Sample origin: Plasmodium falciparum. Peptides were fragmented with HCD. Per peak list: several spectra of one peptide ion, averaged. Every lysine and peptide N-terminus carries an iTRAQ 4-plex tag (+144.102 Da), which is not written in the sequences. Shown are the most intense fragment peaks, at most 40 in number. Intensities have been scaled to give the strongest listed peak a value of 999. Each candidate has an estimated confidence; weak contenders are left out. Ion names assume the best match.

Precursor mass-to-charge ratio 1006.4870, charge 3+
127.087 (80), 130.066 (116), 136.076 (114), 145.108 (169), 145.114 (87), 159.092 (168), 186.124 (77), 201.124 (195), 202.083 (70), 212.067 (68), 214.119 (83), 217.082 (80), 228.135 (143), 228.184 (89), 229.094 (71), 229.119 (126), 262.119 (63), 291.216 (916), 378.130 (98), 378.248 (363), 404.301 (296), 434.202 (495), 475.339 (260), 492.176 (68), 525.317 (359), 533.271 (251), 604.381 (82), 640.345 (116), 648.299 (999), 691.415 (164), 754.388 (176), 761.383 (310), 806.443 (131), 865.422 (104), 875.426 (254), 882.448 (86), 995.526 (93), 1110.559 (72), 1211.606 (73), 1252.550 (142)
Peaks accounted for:
291.216: y1
378.248: y2
525.317: y3
640.345: y4
754.388: y5
882.448: y6
995.526: y7
1110.559: y8
1211.606: y9
434.202: b3
533.271: b4
648.299: b5
761.383: b6
875.426: b7
1252.550: b10
865.422: y6-NH3
186.124: internal NV-CO
201.124: internal DI-CO
214.119: internal NV
217.082: internal TD
228.135: internal IN
229.119: internal DI
262.119: internal NF
378.130: internal FDD
492.176: internal NFDD
145.108: intact tag
Best match: SSDVDINFDDLNVDLTDLQNDFSK
Assignment confidence: secure, 99%
PTMs: only the fixed ones
Bonds covered: 15 of 23
Order not fixed by the main ion series: S1-D3, F8-D10, L11-L15